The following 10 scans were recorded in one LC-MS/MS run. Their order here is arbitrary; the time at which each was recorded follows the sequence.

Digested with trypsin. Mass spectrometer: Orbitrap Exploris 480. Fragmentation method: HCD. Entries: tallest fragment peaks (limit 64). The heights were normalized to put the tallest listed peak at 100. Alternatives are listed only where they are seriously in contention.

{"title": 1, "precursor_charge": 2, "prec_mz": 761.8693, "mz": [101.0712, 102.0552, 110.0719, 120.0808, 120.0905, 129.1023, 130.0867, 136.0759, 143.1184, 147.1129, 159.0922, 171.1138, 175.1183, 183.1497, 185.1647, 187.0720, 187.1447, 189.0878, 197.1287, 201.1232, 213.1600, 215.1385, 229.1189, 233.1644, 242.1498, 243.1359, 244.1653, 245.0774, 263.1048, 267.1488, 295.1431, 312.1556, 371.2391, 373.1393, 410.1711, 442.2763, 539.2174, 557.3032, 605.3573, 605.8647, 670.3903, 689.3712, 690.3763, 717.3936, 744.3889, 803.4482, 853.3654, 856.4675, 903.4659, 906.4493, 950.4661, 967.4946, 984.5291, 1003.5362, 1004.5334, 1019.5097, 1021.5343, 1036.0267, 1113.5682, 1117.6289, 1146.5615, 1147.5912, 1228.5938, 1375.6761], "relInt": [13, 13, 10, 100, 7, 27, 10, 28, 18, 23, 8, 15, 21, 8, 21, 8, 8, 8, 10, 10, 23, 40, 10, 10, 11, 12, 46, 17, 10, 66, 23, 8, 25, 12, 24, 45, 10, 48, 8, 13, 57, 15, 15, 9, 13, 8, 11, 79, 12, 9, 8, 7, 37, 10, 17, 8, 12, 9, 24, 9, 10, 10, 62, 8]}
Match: FFDEQWIDAPVR (99%)
Fragment assignments:
* 120.0808 = imm. F
* 856.4675 = y7+
* 267.1488 = a2+
* 1228.5938 = y10+
* 670.3903 = y6+
* 557.3032 = y5+
* 442.2763 = y4+
* 984.5291 = y8+
* 371.2391 = y3+
* 1113.5682 = y9+
* 410.1711 = b3+
* 295.1431 = b2+
* 175.1183 = y1+
* 245.0774 = internal-DE
* 102.0552 = imm. E
* 101.0712 = imm. Q
* 853.3654 = b6+
* 263.1048 = internal-FD
* 229.1189 = internal-ID
* 197.1287 = internal-PV
* 201.1232 = internal-ID-CO
* 539.2174 = b4+
* 159.0922 = imm. W
* 187.0720 = internal-DA
* 1375.6761 = y11+
* 967.4946 = y8-NH3+
Recorded at 111.2 min

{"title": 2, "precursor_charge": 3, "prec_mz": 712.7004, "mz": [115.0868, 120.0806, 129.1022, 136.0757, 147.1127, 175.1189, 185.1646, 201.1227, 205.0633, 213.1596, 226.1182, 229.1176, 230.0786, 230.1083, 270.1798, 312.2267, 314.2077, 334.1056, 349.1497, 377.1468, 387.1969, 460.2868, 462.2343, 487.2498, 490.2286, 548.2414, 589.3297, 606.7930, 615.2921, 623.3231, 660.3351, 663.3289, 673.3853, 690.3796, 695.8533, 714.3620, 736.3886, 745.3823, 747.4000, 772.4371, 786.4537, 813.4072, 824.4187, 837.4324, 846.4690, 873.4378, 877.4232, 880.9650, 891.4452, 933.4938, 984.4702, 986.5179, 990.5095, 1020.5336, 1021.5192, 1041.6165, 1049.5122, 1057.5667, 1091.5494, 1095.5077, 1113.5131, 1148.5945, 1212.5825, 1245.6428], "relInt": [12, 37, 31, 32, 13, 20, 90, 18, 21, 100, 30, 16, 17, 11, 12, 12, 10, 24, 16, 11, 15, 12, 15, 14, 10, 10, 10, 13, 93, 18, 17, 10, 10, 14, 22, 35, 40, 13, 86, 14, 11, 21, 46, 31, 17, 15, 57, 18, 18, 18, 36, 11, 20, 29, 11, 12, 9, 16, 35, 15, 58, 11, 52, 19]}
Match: LVTVEEGYPQSSVGTEIATR (99%)
Fragment assignments:
* 213.1596 = b2+
* 185.1646 = a2+
* 747.4000 = y7+
* 136.0757 = imm. Y
* 1020.5336 = y10+
* 695.8533 = y13-H2O++
* 175.1189 = y1+
* 1245.6428 = y12+
* 891.4452 = b8+
* 623.3231 = y12++
* 933.4938 = y9+
* 846.4690 = y8+
* 873.4378 = b8-H2O+
* 690.3796 = y6+
* 460.2868 = y4+
* 1148.5945 = y11+
* 314.2077 = b3+
* 589.3297 = y5+
Probably mixed in: VLVEM(+15.99)TPYDLTK, charge 2, m/z 712.87; its peaks: y1+ 147.1127, b3+ 312.2267, y6+ 736.3886, y7+ 837.4324, y8+ 984.4702, y9+ 1113.5131, y10+ 1212.5825
Recorded at 86.9 min

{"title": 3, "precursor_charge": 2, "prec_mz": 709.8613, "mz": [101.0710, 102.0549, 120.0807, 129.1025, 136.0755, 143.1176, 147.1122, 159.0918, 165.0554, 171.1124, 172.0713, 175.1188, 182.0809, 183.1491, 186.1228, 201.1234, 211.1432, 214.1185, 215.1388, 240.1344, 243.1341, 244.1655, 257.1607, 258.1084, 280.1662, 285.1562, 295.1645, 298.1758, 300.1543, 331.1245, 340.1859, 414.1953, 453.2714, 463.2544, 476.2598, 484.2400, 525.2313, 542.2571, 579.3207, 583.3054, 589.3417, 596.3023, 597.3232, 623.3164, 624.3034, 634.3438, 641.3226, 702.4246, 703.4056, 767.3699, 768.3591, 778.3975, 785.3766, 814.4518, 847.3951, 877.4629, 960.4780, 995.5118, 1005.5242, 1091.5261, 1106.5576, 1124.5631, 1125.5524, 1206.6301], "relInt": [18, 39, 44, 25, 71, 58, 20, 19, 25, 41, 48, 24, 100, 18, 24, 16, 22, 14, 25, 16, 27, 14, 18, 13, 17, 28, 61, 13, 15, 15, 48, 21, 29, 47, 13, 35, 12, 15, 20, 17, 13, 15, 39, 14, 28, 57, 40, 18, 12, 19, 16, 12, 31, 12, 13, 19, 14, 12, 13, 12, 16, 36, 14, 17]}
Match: GNIEQVGSPLELY (99%)
Fragment assignments:
* 182.0809 = y1+
* 136.0755 = imm. Y
* 295.1645 = y2+
* 634.3438 = y5+
* 340.1859 = internal-PLE
* 172.0713 = b2+
* 641.3226 = b6+
* 102.0549 = imm. E
* 1124.5631 = b11+
* 785.3766 = b8+
* 453.2714 = internal-PLEL
* 624.3034 = b6-NH3+
* 285.1562 = b3+
* 243.1341 = internal-IE
* 215.1388 = internal-IE-CO
* 211.1432 = internal-PL
* 414.1953 = b4+
* 767.3699 = b8-H2O+
* 877.4629 = y8+
* 101.0710 = imm. Q
* 257.1607 = a3+
* 183.1491 = internal-PL-CO
* 280.1662 = internal-SPL-H2O
* 1106.5576 = b11-H2O+
* 768.3591 = b8-NH3+
* 542.2571 = b5+
* 623.3164 = b6-H2O+
* 258.1084 = internal-EQ
* 1005.5242 = y9+
* 298.1758 = internal-SPL
* 778.3975 = y7+
* 525.2313 = b5-NH3+
* 995.5118 = b10+
Recorded at 117.3 min

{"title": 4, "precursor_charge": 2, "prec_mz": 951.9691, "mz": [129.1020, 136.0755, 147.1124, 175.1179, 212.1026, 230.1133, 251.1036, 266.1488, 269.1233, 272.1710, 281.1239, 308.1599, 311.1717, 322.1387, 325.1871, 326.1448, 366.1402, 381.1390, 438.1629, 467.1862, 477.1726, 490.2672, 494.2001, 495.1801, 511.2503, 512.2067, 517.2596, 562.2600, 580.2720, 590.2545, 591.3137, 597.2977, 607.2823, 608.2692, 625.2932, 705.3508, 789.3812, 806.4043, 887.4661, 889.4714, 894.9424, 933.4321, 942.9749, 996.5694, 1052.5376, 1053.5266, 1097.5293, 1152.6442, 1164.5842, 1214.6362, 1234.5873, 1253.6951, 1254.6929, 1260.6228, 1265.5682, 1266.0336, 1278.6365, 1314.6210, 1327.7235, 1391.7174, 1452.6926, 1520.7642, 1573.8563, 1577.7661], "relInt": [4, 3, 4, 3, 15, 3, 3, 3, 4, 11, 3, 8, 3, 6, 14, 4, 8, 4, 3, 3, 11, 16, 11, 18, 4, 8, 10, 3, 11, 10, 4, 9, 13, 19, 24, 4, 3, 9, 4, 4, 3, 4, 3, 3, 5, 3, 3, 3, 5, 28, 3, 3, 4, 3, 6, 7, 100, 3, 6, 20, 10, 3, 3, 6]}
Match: GGPNGELPEVFTNTPM(+15.99)VK (99%)
Fragment assignments:
* 1278.6365 = y11+
* 1214.6362 = y11-CH4SO+
* 625.2932 = b7+
* 1391.7174 = y12+
* 608.2692 = b7-NH3+
* 495.1801 = b6-NH3+
* 490.2672 = y4+
* 212.1026 = b3+
* 607.2823 = b7-H2O+
* 494.2001 = b6-H2O+
* 597.2977 = a7+
* 806.4043 = y7+
* 512.2067 = b6+
* 366.1402 = b5-NH3+
* 1577.7661 = y14+
* 1327.7235 = y12-CH4SO+
* 1052.5376 = y9+
* 129.1020 = y1-H2O+
* 705.3508 = y6+
* 889.4714 = y8-CH4SO+
* 269.1233 = internal-GPN
* 326.1448 = b4+
* 511.2503 = internal-PNGEL
* 933.4321 = b10-NH3+
* 591.3137 = y5+
* 147.1124 = y1+
* 1260.6228 = y11-H2O+
* 1520.7642 = y13+
* 894.9424 = y16++
* 1097.5293 = b11+
* 789.3812 = y7-NH3+
Recorded at 94.3 min

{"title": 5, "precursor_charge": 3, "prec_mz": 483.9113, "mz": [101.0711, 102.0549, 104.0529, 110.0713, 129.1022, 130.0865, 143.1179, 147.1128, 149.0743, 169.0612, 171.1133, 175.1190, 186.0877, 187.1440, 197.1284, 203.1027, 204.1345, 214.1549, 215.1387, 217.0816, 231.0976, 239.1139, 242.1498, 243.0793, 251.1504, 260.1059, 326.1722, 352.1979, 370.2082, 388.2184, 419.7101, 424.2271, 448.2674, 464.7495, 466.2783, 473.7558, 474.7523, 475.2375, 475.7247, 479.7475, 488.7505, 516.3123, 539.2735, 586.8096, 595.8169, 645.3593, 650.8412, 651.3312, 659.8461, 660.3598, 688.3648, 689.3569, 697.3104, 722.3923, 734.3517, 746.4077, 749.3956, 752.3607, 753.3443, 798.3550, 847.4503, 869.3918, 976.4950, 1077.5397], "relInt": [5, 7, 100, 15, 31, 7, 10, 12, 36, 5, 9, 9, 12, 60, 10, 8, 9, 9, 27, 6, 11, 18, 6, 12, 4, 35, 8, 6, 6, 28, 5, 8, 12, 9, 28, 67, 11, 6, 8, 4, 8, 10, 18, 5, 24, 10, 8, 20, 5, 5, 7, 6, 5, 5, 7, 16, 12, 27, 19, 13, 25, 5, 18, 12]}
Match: MQLTETTEKPSGK (99%)
Fragment assignments:
* 104.0529 = imm. M
* 187.1440 = internal-LT-CO
* 260.1059 = b2+
* 129.1022 = y1-H2O+
* 388.2184 = y4+
* 215.1387 = internal-LT
* 847.4503 = y8+
* 595.8169 = y11++
* 651.3312 = y12-NH3++
* 539.2735 = y10++
* 976.4950 = y9+
* 746.4077 = y7+
* 243.0793 = b2-NH3+
* 1077.5397 = y10+
* 147.1128 = y1+
* 231.0976 = internal-TE
* 197.1284 = internal-LT-H2O
* 516.3123 = y5+
* 645.3593 = y6+
* 204.1345 = y2+
* 214.1549 = internal-QL-CO
* 488.7505 = y9++
* 424.2271 = y8++
* 203.1027 = internal-TT
* 650.8412 = y12-H2O++
* 102.0549 = imm. E
* 130.0865 = y1-NH3+
* 242.1498 = internal-QL
* 370.2082 = y4-H2O+
* 101.0711 = imm. Q
* 586.8096 = y11-H2O++
* 659.8461 = y12++
* 479.7475 = y9-H2O++
Recorded at 40.6 min

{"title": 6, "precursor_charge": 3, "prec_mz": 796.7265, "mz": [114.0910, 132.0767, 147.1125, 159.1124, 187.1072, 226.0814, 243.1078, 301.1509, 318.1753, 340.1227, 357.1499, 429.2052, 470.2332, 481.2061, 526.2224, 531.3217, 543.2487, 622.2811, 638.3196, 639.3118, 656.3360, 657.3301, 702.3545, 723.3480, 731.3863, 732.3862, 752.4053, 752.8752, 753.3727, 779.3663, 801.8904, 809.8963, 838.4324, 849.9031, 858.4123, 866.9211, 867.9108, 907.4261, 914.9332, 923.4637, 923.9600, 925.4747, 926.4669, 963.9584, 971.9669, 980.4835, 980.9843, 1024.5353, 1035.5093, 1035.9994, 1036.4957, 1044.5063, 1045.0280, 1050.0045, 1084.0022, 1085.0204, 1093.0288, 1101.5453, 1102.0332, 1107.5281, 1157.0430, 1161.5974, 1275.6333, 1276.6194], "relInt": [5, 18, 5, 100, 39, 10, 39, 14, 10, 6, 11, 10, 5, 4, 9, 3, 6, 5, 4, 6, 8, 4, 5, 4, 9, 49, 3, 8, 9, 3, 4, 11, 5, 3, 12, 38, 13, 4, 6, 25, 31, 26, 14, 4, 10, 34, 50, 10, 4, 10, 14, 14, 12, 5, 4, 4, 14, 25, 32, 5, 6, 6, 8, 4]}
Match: SVNQNLNNTQNHVSSGYRVEK (99%)
Fragment assignments:
* 159.1124 = a2+
* 980.9843 = y17++ isotope
* 187.1072 = b2+
* 243.1078 = internal-NQ
* 866.9211 = y15++
* 980.4835 = y17++
* 923.9600 = y16++ isotope
* 925.4747 = y8+
* 1101.5453 = y19++
* 923.4637 = y16++
* 301.1509 = b3+
* 1044.5063 = y18++
* 1093.0288 = y19-NH3++
* 1036.4957 = y18-NH3++ isotope
* 858.4123 = y15-NH3++
* 809.8963 = y14++
* 357.1499 = internal-NQN
* 971.9669 = y17-NH3++
* 1024.5353 = y9+
* 1035.9994 = y18-NH3++
* 429.2052 = b4+
* 753.3727 = y13++ isotope
* 526.2224 = b5-NH3+
* 752.8752 = y13++
* 1275.6333 = y11+
* 656.3360 = b6+
* 543.2487 = b5+
* 639.3118 = b6-NH3+
* 914.9332 = y16-NH3++
* 1161.5974 = y10+
* 838.4324 = y7+
* 147.1125 = y1+
* 470.2332 = internal-NQNL
* 702.3545 = y12++
* 723.3480 = b13-H2O++
* 1035.5093 = y18-H2O++
* 638.3196 = y11++
* 531.3217 = y4+
Recorded at 42.9 min

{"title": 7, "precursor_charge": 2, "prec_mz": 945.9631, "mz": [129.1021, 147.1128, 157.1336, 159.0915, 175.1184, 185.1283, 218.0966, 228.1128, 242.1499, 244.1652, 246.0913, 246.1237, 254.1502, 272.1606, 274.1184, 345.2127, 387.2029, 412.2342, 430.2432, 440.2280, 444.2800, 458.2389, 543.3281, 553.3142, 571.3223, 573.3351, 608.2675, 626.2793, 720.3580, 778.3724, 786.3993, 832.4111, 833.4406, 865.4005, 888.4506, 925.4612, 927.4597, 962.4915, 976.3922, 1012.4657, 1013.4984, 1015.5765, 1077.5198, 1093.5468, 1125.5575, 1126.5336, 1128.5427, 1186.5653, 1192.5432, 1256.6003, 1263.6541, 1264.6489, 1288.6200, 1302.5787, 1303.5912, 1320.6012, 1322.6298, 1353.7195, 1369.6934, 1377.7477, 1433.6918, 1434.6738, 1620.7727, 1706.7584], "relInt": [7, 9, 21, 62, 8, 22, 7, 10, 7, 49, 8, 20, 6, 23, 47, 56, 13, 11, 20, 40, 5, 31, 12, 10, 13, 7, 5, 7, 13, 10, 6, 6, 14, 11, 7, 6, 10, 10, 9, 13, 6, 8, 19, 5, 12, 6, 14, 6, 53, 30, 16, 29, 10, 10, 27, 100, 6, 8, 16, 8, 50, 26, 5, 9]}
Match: ALSWIQDDELM(+15.99)EVTPK (99%)
Fragment assignments:
* 1320.6012 = y11+
* 159.0915 = imm. W
* 345.2127 = y3+
* 1192.5432 = y10+
* 1433.6918 = y12+
* 244.1652 = y2+
* 274.1184 = internal-SW
* 440.2280 = b4-H2O+
* 458.2389 = b4+
* 1256.6003 = y11-CH4SO+
* 1303.5912 = y11-NH3+
* 272.1606 = b3+
* 185.1283 = b2+
* 157.1336 = a2+
* 430.2432 = a4+
* 246.1237 = internal-SW-CO
* 1077.5198 = y9+
* 833.4406 = y7+
* 1128.5427 = y10-CH4SO+
* 387.2029 = internal-LSW
* 720.3580 = y6+
* 571.3223 = b5+
* 543.3281 = a5+
* 1302.5787 = y11-H2O+
* 962.4915 = y8+
* 553.3142 = b5-H2O+
* 147.1128 = y1+
* 129.1021 = y1-H2O+
* 242.1499 = internal-IQ
* 254.1502 = b3-H2O+
* 444.2800 = y4+
Recorded at 109.4 min

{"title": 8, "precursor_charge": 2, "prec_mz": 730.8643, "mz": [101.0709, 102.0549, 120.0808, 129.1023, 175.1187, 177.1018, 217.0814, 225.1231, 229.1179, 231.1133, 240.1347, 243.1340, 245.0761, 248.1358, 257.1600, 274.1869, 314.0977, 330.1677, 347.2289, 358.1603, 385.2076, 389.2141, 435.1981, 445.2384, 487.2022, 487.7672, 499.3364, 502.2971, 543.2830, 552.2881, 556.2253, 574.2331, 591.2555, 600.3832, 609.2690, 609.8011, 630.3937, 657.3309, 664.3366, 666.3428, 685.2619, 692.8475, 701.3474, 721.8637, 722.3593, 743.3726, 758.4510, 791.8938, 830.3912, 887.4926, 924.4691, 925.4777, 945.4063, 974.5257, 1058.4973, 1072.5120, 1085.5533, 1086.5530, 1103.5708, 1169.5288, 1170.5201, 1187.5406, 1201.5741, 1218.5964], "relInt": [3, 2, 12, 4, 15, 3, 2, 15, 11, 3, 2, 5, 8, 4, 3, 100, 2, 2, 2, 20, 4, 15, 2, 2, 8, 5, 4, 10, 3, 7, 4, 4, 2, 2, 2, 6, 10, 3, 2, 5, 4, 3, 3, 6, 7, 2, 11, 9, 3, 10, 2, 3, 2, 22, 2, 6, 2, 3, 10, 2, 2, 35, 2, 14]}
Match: (+42.01)-SLDESEQKIDVR (99%)
Fragment assignments:
* 274.1869 = y2+
* 1187.5406 = b10+
* 974.5257 = y8+
* 358.1603 = b3+
* 225.1231 = b2-H2O+
* 175.1187 = y1+
* 389.2141 = y3+
* 1218.5964 = y10+
* 758.4510 = y6+
* 229.1179 = internal-LD
* 887.4926 = y7+
* 630.3937 = y5+
* 502.2971 = y4+
* 1103.5708 = y9+
* 245.0761 = internal-DE
* 487.2022 = b4+
* 722.3593 = parent-H2O++ isotope
* 552.2881 = y9++
* 721.8637 = parent-H2O++
* 1072.5120 = b9+
* 609.8011 = y10++
* 487.7672 = y8++
* 666.3428 = y11++
* 243.1340 = b2+
* 556.2253 = b5-H2O+
* 685.2619 = b6-H2O+
* 574.2331 = b5+
* 257.1600 = y2-NH3+
* 101.0709 = imm. Q
* 543.2830 = y9-H2O++
* 657.3309 = y11-H2O++
* 1201.5741 = y10-NH3+
* 330.1677 = a3+
* 1170.5201 = b10-NH3+
* 217.0814 = internal-ES
* 1169.5288 = b10-H2O+
* 102.0549 = a1+
* 1085.5533 = y9-H2O+
Probably mixed in: QFGFEPTGPGSDENQTPVKR, charge 3, m/z 731.02; its peaks: y4+ 499.3364, y5+ 600.3832, b5+ 609.2690, y9+ 1086.5530
Recorded at 68.0 min

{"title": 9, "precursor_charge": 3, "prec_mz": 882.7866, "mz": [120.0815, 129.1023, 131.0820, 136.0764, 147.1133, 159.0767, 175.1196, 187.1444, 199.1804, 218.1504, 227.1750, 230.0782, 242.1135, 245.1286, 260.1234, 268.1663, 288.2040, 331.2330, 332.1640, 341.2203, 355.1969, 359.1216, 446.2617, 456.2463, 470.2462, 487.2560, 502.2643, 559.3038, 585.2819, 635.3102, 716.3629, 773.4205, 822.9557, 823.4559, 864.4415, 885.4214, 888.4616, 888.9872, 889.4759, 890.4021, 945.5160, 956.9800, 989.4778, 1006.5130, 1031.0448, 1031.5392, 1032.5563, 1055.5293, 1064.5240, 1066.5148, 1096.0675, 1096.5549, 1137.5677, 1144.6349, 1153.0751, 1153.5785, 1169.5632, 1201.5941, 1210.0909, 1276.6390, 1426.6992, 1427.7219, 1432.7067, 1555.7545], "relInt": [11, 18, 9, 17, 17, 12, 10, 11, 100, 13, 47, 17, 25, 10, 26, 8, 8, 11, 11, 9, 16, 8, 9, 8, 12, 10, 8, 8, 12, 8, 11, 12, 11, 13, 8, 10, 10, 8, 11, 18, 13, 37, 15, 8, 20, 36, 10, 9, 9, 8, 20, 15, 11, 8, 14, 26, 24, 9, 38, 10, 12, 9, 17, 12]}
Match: SATLFDVPFIEGSLGGGINSVDGHTR (90%)
Fragment assignments:
* 956.9800 = y19++
* 260.1234 = b3+
* 242.1135 = b3-H2O+
* 1169.5632 = y12+
* 355.1969 = b4-H2O+
* 1426.6992 = y15+
* 585.2819 = y5+
* 159.0767 = b2+
* 1555.7545 = y16+
* 470.2462 = y4+
* 120.0815 = imm. F
* 716.3629 = b7-H2O+
* 1137.5677 = y22++
* 885.4214 = y8+
* 175.1196 = y1+
* 487.2560 = internal-PFIE
* 1055.5293 = y10+
* 131.0820 = a2+
* 1006.5130 = y20++
* 635.3102 = b6+
* 502.2643 = b5-H2O+
Recorded at 120.5 min

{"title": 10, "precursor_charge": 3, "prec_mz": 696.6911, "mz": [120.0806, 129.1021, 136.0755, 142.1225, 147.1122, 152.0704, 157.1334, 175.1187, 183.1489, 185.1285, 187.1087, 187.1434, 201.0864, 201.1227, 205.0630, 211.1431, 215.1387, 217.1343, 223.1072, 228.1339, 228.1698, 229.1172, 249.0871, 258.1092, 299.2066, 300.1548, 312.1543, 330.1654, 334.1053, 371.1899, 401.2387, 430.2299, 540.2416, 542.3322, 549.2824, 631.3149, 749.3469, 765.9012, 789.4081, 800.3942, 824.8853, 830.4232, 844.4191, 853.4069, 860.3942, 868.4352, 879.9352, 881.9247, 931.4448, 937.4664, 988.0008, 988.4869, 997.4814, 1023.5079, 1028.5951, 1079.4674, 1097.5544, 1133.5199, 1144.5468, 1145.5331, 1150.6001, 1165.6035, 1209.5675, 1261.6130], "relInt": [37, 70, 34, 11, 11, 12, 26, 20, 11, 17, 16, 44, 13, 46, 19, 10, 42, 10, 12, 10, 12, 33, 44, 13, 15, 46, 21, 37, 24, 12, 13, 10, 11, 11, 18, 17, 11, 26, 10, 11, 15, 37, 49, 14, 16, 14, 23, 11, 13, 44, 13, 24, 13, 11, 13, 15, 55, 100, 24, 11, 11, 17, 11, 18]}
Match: LTDVEGLVKPTWQETSER (99%)
Fragment assignments:
* 1133.5199 = y9+
* 937.4664 = y16++
* 187.1434 = a2+
* 215.1387 = b2+
* 830.4232 = y14++
* 330.1654 = b3+
* 765.9012 = y13++
* 312.1543 = b3-H2O+
* 175.1187 = y1+
* 1261.6130 = y10+
* 631.3149 = y10++
* 988.0008 = y17++
* 749.3469 = y6+
Probably mixed in: AIDAGLAYVTEDR, charge 2, m/z 697.35; its peaks: b2+ 185.1285, b3+ 300.1548, b4+ 371.1899, y7+ 853.4069, y9+ 1023.5079, y11+ 1209.5675
Recorded at 85.1 min